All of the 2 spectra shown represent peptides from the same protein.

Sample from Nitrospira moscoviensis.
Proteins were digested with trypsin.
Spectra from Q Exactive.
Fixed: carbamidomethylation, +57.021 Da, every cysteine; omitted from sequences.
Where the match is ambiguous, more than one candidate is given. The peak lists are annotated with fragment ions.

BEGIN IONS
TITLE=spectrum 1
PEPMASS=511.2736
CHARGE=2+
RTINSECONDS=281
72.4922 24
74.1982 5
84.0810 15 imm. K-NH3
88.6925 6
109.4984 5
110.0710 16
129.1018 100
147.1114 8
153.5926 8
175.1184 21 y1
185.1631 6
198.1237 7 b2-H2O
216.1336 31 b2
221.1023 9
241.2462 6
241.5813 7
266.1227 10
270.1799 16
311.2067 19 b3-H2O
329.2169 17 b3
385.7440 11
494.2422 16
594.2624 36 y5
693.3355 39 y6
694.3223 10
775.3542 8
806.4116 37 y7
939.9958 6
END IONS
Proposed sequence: SKLVATCSR, 99%

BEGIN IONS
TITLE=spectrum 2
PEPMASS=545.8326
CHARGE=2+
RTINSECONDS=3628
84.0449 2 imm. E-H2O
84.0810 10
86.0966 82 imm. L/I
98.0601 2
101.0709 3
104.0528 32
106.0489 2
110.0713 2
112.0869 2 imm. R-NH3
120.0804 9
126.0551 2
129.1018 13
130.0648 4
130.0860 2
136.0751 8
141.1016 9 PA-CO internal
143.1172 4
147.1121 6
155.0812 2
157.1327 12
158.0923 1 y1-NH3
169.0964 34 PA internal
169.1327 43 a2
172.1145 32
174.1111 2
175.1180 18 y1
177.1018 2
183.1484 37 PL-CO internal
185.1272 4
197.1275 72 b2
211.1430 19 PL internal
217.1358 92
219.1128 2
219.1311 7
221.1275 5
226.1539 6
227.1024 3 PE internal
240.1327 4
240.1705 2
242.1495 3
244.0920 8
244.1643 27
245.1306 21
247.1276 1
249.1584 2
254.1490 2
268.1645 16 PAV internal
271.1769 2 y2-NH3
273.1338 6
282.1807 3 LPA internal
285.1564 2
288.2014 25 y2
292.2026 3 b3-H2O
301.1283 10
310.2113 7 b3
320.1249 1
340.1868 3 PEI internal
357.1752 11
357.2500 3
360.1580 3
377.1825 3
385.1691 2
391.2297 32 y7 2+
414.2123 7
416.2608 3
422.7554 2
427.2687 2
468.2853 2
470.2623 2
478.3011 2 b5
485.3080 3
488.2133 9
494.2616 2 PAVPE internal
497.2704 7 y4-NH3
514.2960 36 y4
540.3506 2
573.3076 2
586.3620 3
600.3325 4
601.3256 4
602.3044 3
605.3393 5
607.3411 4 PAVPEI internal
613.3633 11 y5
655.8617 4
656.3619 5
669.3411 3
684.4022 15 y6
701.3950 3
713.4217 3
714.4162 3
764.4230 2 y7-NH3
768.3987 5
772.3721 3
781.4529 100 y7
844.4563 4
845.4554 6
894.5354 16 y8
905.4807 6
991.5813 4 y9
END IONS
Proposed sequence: VPLPAVPEIR, 99%
Further peaks fit a co-eluting peptide: MIMIDQLPK (2+), giving y1 (147.1121); y2 (244.1643); b2 (245.1306); y3 (357.2500); y4 (485.3080); y5 (600.3325); y7 (844.4563)

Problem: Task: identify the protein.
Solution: Nicotinate-nucleotide--dimethylbenzimidazole phosphoribosyltransferase (cobT, A0A0K2GBR3).

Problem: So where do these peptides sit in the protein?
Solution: SKLVATCSR (2-10), VPLPAVPEIR (118-127).

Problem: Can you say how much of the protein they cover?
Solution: They cover 19 of 352 residues (5%).